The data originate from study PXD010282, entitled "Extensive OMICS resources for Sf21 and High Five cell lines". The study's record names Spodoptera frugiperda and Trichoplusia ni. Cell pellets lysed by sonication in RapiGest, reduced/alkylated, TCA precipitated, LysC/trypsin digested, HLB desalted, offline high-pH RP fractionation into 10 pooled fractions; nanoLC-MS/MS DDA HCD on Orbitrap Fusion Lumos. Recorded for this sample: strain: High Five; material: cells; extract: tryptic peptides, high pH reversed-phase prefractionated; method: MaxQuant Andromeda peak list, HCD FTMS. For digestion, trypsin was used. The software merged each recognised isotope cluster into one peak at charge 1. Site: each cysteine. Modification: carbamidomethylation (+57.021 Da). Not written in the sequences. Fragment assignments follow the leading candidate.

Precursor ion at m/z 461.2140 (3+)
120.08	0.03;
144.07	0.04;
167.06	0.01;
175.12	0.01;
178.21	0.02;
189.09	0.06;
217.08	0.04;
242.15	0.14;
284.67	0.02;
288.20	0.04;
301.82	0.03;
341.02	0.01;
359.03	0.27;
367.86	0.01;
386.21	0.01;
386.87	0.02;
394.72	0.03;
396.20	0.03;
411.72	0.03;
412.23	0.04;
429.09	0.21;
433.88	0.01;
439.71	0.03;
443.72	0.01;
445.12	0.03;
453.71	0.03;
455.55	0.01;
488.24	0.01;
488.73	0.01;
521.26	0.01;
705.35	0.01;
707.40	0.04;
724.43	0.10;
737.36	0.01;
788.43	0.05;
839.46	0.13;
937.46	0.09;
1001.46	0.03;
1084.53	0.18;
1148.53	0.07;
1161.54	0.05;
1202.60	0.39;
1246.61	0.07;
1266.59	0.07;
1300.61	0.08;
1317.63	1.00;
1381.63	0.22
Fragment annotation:
m/z 120.08: F immonium
m/z 175.12: y1
m/z 189.09: a2
m/z 217.08: b2
m/z 386.21: y6-NH3++
m/z 394.72: y6++
m/z 412.23: y4-CH4SO
m/z 443.72: y7-NH3++
m/z 453.71: b7++
m/z 724.43: y6-CH4SO
m/z 788.43: y6
m/z 839.46: y7-CH4SO
m/z 1001.46: y8-NH3
m/z 1148.53: y9-NH3
m/z 1202.60: y10-CH4SO
m/z 1266.59: y10
m/z 1381.63: prec
Possible peptides:
1. DTFDDRRPGM[Oxidation]R, probability 90%
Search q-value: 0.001; Measured neutral mass: 1380.620 Da; Residues the ladder does not order: F3-D5, P8-M10